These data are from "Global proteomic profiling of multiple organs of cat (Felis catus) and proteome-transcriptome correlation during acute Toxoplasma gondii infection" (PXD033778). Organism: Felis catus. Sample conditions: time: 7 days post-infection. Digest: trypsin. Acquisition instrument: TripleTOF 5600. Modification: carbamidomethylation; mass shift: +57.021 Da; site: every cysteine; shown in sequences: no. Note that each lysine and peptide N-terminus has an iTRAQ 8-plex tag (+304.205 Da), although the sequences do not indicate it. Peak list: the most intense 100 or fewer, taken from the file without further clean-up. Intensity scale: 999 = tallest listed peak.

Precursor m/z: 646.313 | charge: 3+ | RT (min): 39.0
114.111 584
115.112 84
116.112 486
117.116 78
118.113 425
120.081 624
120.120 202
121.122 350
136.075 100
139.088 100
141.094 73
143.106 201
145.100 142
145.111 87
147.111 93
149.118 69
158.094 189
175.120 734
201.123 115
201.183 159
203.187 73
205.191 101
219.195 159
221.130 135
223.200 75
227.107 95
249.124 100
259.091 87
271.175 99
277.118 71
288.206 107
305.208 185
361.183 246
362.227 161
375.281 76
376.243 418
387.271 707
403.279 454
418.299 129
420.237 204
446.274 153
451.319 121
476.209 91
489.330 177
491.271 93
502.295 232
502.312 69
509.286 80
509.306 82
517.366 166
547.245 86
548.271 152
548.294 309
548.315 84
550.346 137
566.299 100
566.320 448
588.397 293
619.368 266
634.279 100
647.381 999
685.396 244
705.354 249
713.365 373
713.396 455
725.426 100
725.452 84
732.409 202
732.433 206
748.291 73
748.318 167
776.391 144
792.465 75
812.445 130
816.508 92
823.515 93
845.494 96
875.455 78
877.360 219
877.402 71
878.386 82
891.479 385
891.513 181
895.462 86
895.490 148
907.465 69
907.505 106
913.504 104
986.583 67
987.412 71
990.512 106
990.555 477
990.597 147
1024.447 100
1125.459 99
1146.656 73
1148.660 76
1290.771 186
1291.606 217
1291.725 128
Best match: GFGFVTFENSADADR - 0.99
Mods: only the fixed ones; Monoisotopic mass: 1935.9270 Da; Cleavages seen: 13 of 14; Neutral mass: 1935.917 Da; Order not fixed by the main ion series: A13-D14
Annotated peaks:
- y1, 175.120
- reporter, 114.111
- reporter, 116.112
- b4, 713.396
- b3, 566.320
- reporter, 118.113
- reporter, 121.122
- y3, 361.183
- a4, 685.396
- y8, 877.360
- reporter, 120.120
- y1-NH3, 158.094
- y7, 748.318
- b1, 362.227
- b6-H2O, 895.490
- b5, 812.445
- b6, 913.504
- y6, 634.279
- y9, 1024.447
- y10, 1125.459
- y4, 476.209
- y5, 547.245
- b3-H2O, 548.315
- reporter, 115.112
- b2, 509.306
- reporter, 117.116